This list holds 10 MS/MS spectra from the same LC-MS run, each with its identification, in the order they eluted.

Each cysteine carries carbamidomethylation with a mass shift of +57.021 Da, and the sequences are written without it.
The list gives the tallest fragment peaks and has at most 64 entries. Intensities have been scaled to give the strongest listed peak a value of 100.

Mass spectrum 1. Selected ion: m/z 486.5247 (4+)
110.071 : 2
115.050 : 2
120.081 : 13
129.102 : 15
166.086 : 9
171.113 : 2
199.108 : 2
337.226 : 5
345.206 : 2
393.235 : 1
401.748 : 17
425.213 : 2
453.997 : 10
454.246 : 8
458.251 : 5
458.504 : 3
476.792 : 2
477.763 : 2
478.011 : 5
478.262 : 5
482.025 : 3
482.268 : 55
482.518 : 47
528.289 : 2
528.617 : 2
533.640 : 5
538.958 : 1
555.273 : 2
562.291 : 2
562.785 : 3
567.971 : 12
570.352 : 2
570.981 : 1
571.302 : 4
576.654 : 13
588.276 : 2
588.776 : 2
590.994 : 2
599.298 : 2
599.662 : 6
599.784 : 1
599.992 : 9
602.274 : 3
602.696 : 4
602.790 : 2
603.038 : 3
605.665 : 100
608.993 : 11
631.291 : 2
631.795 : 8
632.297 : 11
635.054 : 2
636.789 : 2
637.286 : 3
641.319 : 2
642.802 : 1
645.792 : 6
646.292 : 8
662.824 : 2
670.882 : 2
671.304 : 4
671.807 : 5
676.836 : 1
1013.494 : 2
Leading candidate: KSEQIRAQAEERRKTL
Conf.: probable
Peak labels: y5^2 = 337.226; y6^2 = 401.748; y13^3 = 533.640; y14^3 = 576.654; y15^3 = 605.665; b10^2 = 571.302; b13^3 = 528.289; b14^3 = 570.981; y6-NH3^2 = 393.235; b2-NH3 = 199.108; b10-H2O^2 = 562.291; b10-NH3^2 = 562.785; parent-H2O^4 = 482.025; parent-NH3^4 = 482.268; parent-NH3^4 13C = 482.518

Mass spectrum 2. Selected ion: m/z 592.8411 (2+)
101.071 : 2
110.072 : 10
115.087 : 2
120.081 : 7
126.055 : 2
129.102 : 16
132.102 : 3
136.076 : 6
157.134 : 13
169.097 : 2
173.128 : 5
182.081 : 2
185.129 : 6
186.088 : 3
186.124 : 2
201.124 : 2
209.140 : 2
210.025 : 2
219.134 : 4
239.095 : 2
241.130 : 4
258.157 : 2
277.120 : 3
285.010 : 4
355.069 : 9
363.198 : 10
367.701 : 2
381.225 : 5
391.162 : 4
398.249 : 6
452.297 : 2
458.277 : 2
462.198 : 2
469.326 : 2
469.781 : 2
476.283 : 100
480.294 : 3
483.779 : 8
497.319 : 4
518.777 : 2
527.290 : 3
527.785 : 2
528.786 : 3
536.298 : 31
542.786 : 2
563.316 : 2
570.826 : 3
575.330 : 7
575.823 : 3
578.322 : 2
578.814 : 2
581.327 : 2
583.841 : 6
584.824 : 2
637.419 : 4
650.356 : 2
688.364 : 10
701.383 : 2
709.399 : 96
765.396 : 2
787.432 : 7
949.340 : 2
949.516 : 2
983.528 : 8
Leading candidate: AIGRVPDTRSL
Conf.: confident
Peak labels: y1 = 132.102; y2 = 219.134; y4 = 476.283; y6 = 688.364; y7 = 787.432; b2 = 185.129; b4 = 398.249; b5 = 497.319; b7 = 709.399; b9^2 = 483.779; b10^2 = 527.290; y2-H2O = 201.124; y4-H2O = 458.277; y9-NH3 = 983.528; b4-NH3 = 381.225; b5-NH3 = 480.294; b9-NH3 = 949.516; b10-NH3^2 = 518.777; a2 = 157.134; a5 = 469.326; parent-H2O^2 = 583.841; internal TR = 258.157

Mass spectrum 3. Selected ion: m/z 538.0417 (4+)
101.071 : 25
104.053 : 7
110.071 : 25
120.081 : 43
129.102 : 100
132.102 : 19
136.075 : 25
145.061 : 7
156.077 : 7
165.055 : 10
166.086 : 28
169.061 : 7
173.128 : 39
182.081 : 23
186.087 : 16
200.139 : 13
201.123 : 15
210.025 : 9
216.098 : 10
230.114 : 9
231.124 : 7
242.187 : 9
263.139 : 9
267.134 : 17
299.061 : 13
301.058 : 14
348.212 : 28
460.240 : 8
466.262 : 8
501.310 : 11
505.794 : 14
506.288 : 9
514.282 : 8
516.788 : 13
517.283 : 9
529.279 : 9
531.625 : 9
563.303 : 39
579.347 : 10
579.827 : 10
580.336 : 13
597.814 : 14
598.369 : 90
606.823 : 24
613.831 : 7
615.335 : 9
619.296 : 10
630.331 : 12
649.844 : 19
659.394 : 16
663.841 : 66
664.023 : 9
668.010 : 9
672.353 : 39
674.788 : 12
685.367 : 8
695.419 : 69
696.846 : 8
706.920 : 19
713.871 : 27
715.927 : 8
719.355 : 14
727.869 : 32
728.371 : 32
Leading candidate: TVAIRRPTDDSNQPPGRGVL
Conf.: probable
Peak labels: y1 = 132.102; y5 = 501.310; y6 = 598.369; y7 = 695.419; y7^2 = 348.212; b2 = 201.123; b9^2 = 505.794; b10^2 = 563.303; b11^2 = 606.823; b12^2 = 663.841; b13^2 = 727.869; y12-NH3^2 = 619.296; b11-H2O^2 = 597.814; b13-NH3^2 = 719.355; a2 = 173.128; imm. Q = 101.071; b13^2 13C = 728.371

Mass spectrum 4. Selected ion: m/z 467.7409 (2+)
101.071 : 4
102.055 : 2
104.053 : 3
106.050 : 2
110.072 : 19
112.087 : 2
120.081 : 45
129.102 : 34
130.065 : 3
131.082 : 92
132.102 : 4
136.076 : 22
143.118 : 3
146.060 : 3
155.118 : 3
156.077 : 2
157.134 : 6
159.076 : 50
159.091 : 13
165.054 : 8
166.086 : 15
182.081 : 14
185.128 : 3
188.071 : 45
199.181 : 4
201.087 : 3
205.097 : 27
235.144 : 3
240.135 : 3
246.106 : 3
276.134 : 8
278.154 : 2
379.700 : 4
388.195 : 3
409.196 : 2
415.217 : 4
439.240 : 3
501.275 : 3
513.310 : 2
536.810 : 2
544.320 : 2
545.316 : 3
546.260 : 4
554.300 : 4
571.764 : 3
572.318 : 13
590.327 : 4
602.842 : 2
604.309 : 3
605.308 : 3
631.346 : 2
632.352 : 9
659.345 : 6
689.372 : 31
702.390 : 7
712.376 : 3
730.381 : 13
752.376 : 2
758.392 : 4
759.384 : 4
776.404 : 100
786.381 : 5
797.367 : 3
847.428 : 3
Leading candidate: SASGSRLAW
Conf.: confident
Peak labels: y1 = 205.097; y2 = 276.134; y4 = 545.316; y5 = 632.352; y6 = 689.372; y7 = 776.404; y8 = 847.428; b2 = 159.076; b3 = 246.106; b6 = 546.260; b7 = 659.345; b8 = 730.381; y7-H2O = 758.392; y7-NH3 = 759.384; y7-H2O^2 = 379.700; y8-H2O^2 = 415.217; b8-H2O = 712.376; a2 = 131.082; a8 = 702.390; internal LA-CO = 157.134; internal LA = 185.128; internal SGSR = 388.195; imm. R-NH3 = 112.087; imm. W = 159.091

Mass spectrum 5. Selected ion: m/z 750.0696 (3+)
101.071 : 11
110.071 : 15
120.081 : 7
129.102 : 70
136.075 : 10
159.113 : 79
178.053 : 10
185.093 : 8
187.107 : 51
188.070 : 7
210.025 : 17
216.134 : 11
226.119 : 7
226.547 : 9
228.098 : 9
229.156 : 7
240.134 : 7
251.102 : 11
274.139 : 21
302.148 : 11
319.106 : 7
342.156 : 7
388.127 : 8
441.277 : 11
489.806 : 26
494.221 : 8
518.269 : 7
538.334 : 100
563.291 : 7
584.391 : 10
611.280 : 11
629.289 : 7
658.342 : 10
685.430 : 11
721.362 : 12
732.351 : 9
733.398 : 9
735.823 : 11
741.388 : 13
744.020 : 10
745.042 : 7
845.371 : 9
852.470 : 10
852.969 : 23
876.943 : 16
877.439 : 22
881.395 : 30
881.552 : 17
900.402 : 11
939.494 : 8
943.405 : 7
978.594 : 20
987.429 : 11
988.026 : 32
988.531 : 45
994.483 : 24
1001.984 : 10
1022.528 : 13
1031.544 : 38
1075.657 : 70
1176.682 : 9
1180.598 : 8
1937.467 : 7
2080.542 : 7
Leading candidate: SVSPSSPSSQQTPPPVTPRAKL
Conf.: probable
Peak labels: y5 = 584.391; y6 = 685.430; y8 = 881.552; y8^2 = 441.277; y9 = 978.594; y9^2 = 489.806; y10 = 1075.657; y10^2 = 538.334; y16^2 = 852.470; y18^2 = 939.494; y19^2 = 988.026; y20^2 = 1031.544; b2 = 187.107; b3 = 274.139; y20-H2O^2 = 1022.528; a2 = 159.113; internal SP = 185.093; internal PSSQQT = 629.289; imm. Q = 101.071; y19^2 13C = 988.531

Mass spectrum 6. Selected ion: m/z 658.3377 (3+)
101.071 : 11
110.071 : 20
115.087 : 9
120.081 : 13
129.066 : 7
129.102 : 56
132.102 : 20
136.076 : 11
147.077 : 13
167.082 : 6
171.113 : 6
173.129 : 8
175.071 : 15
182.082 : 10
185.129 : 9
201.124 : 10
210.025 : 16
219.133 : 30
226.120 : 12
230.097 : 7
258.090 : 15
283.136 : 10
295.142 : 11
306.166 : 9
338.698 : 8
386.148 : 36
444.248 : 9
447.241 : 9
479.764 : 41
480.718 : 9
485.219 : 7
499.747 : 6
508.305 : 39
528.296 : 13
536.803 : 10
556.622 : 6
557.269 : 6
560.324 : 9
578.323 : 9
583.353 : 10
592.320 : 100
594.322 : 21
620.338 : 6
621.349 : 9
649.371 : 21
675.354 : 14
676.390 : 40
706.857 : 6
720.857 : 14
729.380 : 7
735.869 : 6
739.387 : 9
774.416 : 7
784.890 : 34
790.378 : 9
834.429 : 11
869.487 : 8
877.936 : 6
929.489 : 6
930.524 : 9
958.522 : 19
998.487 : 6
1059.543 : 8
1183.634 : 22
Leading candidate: RTLHPAPNAPQPCQVSSL
Conf.: confident
Peak labels: y1 = 132.102; y2 = 219.133; y3 = 306.166; y7 = 790.378; b4 = 508.305; b6 = 676.390; b6^2 = 338.698; b8^2 = 444.248; b9 = 958.522; b9^2 = 479.764; b10^2 = 528.296; b11 = 1183.634; b11^2 = 592.320; b13^2 = 720.857; b14^2 = 784.890; b15^2 = 834.429; b16^2 = 877.936; y2-H2O = 201.124; a9 = 930.524; internal SS-CO = 147.077; internal SS = 175.071; internal PQ = 226.120; internal PC-CO = 230.097; internal PC = 258.090; internal QPC = 386.148; internal PCQV = 485.219; imm. Q = 101.071; imm. H = 110.071

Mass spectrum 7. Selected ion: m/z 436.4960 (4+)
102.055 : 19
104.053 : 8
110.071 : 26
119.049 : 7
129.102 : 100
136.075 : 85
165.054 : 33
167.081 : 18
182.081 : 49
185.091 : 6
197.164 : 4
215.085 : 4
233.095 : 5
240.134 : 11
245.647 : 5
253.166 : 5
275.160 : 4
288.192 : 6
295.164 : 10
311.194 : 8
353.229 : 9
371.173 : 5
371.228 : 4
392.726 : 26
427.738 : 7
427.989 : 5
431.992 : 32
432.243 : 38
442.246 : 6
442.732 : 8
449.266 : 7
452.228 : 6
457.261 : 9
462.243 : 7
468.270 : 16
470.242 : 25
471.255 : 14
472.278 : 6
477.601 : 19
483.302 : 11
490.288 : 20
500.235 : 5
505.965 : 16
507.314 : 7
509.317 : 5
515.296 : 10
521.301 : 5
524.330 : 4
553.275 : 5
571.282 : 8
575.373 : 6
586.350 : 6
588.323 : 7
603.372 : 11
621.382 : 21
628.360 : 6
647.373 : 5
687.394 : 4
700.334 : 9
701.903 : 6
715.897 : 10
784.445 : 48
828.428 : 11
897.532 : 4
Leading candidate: EMKVTEKIPVRHLY
Conf.: confident
Peak labels: y1 = 182.081; y2 = 295.164; y4 = 588.323; y5 = 687.394; y6 = 784.445; y6^2 = 392.726; y7 = 897.532; y7^2 = 449.266; y10^2 = 628.360; b13^3 = 521.301; b3-H2O = 371.173; b4-H2O = 470.242; b6-H2O = 700.334; b7-H2O = 828.428; b8-H2O^2 = 471.255; b11-H2O^2 = 647.373; b12-H2O^2 = 715.897; a1 = 102.055; a2 = 233.095; parent-H2O^4 = 431.992; parent-NH3^4 = 432.243; internal PVR = 353.229; internal EKI = 371.228; internal TEKI = 472.278; internal PVRH = 490.288; internal PVRHL = 603.372; imm. M = 104.053; imm. H = 110.071; imm. Y = 136.075

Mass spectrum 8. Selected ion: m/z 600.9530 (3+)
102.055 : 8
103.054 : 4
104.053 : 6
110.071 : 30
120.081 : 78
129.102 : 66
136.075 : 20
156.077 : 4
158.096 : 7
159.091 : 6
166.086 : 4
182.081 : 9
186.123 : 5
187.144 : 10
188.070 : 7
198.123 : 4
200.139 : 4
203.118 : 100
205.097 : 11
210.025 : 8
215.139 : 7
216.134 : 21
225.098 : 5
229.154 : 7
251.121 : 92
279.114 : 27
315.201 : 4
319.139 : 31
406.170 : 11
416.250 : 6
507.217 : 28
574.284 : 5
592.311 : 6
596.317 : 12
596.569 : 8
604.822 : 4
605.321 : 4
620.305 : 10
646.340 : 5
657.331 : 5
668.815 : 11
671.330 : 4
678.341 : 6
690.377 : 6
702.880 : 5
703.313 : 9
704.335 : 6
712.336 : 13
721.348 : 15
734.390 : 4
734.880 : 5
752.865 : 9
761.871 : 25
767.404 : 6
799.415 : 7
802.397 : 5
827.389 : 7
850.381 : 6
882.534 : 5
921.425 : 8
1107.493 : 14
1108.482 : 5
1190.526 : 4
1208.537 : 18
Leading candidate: FMVSKTGEAETITSHY
Conf.: confident
Peak labels: y1 = 182.081; y2 = 319.139; y3 = 406.170; y4 = 507.217; y5 = 620.305; y6 = 721.348; y7 = 850.381; y8 = 921.425; y10 = 1107.493; y11 = 1208.537; y12^2 = 668.815; y13^2 = 712.336; y14^2 = 761.871; y15^2 = 827.389; b2 = 279.114; y11-H2O = 1190.526; y14-H2O^2 = 752.865; a2 = 251.121; internal TI-CO = 187.144; internal SK-H2O = 198.123; internal TI = 215.139; internal SK = 216.134; internal SH = 225.098; internal VSK = 315.201; internal VSKT = 416.250; imm. E = 102.055; imm. M = 104.053; imm. H = 110.071; imm. F = 120.081; imm. Y = 136.075

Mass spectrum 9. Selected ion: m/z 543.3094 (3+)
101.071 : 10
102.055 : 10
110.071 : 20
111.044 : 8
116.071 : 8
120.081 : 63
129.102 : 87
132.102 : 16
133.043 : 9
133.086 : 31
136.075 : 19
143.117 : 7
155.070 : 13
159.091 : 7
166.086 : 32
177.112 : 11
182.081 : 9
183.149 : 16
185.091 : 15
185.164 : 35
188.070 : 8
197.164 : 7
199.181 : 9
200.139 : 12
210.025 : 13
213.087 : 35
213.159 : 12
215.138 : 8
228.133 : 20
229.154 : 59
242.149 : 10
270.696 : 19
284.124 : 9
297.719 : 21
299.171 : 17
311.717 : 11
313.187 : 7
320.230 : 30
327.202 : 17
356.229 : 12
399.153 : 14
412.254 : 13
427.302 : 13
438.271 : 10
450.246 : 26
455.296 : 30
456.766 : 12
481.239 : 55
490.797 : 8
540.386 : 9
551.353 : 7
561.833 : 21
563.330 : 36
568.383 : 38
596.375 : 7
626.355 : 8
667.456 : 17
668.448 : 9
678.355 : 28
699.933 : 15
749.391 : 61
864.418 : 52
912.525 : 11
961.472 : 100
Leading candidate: VIKNLVPDADIQRF
Conf.: confident
Peak labels: y1 = 166.086; y3 = 450.246; y4 = 563.330; y5 = 678.355; y6 = 749.391; y7 = 864.418; y8 = 961.472; y8^2 = 481.239; b2 = 213.159; b4 = 455.296; b5 = 568.383; b6 = 667.456; b4-NH3 = 438.271; b5-NH3 = 551.353; a2 = 185.164; a4 = 427.302; a5 = 540.386; internal PD-CO = 185.091; internal NL-CO = 200.139; internal PD = 213.087; internal NL = 228.133; internal IQ = 242.149; internal PDA = 284.124; internal NLV = 327.202; internal IKN = 356.229; internal PDAD = 399.153; imm. Q = 101.071; imm. F = 120.081

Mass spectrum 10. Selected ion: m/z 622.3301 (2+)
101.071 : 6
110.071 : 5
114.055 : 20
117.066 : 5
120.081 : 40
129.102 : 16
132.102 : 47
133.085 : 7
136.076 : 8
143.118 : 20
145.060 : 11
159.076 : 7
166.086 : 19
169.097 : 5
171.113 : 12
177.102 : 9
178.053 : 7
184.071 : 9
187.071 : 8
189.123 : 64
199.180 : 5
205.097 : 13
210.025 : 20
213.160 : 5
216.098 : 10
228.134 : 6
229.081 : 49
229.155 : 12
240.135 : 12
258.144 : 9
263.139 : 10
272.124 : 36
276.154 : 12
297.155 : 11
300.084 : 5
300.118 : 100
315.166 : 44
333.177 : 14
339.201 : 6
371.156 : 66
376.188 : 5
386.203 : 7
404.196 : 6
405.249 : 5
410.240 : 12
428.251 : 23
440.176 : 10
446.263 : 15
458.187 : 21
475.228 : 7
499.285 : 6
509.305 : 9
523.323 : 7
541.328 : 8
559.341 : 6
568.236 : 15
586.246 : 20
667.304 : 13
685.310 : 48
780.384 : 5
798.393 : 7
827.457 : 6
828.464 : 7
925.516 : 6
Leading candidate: [Acetyl]-ADAASQVLLGSGL
Conf.: confident
Peak labels: y1 = 132.102; y2 = 189.123; y3 = 276.154; y4 = 333.177; y5 = 446.263; y6 = 559.341; b1 = 114.055; b2 = 229.081; b3 = 300.118; b4 = 371.156; b5 = 458.187; b6 = 586.246; b7 = 685.310; b8 = 798.393; y2-H2O = 171.113; y3-H2O = 258.144; y4-H2O = 315.166; y5-H2O = 428.251; y6-H2O = 541.328; b5-H2O = 440.176; b6-H2O = 568.236; b7-H2O = 667.304; b8-H2O = 780.384; a3 = 272.124; internal GS-CO = 117.066; internal GS = 145.060; internal AS = 159.076; internal DA = 187.071; internal VL = 213.160; internal SQ = 216.098; internal QV = 228.134; internal ASQV = 386.203; imm. Q = 101.071

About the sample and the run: The material is from Homo sapiens. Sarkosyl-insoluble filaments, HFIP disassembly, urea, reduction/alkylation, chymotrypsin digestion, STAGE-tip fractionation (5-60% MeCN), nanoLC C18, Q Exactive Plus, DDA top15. The sample: material: prefrontal cortex, sarkosyl-insoluble filament extract; clinical group: FTLD-TDP type C; extract: sarkosyl-insoluble, chymotrypsin digest; fraction: 4. Digestion was done with chymotrypsin. For these measurements the instrument was Q Exactive Plus and fragmentation was done by HCD.